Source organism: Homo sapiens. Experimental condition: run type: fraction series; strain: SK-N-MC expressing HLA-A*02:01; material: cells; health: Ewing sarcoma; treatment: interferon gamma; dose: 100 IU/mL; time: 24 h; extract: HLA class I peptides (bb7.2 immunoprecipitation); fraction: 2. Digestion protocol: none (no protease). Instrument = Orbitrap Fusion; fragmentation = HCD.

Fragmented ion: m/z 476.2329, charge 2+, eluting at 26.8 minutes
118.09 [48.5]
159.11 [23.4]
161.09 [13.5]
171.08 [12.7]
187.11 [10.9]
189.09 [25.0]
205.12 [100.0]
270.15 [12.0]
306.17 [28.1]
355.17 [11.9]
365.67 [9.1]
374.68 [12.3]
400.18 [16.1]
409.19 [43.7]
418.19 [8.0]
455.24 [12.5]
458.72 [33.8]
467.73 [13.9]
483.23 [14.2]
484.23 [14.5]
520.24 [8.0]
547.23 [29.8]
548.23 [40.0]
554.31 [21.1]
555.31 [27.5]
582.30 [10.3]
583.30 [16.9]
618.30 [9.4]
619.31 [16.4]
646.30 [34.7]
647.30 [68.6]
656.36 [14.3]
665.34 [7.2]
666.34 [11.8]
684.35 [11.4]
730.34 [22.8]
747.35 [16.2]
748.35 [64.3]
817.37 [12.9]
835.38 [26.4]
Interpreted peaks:
118.09  y1
187.11  y2-H2O
205.12  y2
306.17  y3
355.17  b3-CH4SO
483.23  b5-CH4SO
547.23  b5
582.30  b6-CH4SO
618.30  a6
646.30  b6
747.35  b7
Best hit: RM[Oxidation]DGAVTSV
How sure: near certain
Modifications: oxidation on M2 | Elemental formula: C37H66N12O15S | Mass error: +2.2 ppm | Intensity explained: 34%